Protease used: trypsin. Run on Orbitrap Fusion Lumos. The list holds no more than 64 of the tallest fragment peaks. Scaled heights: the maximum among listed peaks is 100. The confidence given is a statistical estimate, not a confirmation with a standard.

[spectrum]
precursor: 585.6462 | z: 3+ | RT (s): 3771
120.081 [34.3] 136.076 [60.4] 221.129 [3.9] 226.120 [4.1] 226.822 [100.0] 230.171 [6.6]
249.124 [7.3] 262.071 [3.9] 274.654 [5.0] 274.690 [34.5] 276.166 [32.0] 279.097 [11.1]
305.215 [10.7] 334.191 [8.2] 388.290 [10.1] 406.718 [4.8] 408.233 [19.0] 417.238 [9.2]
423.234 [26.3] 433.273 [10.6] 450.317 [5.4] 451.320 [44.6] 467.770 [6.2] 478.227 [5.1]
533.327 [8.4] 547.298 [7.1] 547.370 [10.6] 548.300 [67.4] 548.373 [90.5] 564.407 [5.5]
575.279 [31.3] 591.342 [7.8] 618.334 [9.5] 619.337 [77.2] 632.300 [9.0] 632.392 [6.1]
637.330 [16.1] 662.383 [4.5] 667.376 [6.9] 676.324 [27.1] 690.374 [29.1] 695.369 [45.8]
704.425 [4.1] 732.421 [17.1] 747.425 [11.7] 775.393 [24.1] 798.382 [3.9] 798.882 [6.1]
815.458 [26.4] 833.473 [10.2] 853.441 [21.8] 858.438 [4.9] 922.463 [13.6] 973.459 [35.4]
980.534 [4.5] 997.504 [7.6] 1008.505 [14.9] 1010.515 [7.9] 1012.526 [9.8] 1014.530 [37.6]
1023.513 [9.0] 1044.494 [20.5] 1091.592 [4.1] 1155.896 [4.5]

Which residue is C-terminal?
Residue: arginine (R).

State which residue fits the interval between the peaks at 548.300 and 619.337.
Subtraction gives 71.037, which matches the residue mass of alanine (A) (71.037).

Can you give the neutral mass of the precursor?
1753.917 Da, i.e. (m/z − 1.00728) × 3.

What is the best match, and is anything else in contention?
* [+304.2071]-GGEAITFVTPSDTR 0.99

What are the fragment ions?
mz,ion
276.166,y2
478.227,y4
575.279,y5
676.324,y6
775.393,y7
922.463,y8
1023.513,y9
548.300,b3
619.337,b4
732.421,b5
833.473,b6
980.534,b7
815.458,b6-H2O
591.342,a4
704.425,a5
120.081,immonium F
305.215,intact tag
Probably co-isolated: [+304.2071]-QDFYDAYPK[+304.2071] (3+), giving y1 451.320, y2 548.373, b3 695.369, b4 858.438, b5 973.459, b6 1044.494